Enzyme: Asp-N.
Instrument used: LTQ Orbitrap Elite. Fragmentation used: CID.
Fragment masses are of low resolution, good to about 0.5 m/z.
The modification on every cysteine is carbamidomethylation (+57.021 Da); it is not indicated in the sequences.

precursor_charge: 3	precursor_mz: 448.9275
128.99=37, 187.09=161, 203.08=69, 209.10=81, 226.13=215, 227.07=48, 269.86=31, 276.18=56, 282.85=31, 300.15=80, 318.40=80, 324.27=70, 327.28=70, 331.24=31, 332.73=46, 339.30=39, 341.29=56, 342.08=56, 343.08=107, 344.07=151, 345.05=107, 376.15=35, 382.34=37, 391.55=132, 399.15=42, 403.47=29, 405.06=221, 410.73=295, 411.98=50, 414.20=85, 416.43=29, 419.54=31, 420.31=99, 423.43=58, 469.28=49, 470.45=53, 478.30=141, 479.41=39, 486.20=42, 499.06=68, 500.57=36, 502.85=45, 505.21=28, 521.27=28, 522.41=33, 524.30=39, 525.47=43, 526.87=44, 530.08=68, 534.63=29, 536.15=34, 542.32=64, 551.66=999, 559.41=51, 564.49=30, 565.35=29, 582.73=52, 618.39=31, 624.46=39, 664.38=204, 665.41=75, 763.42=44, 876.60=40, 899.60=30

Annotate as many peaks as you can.
203.08 → y2
331.24 → y3
478.30 → y4
664.38 → y5
763.42 → y6
382.34 → y6^2+
876.60 → y7
502.85 → y8^2+
551.66 → y9^2+
410.73 → y10^3+
469.28 → b4
414.20 → b10^3+
226.13 → b2-18
479.41 → y4 M+1
665.41 → y5 M+1

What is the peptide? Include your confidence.
DKPKIVWFKPS, probability 99%

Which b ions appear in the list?
b4 and b10.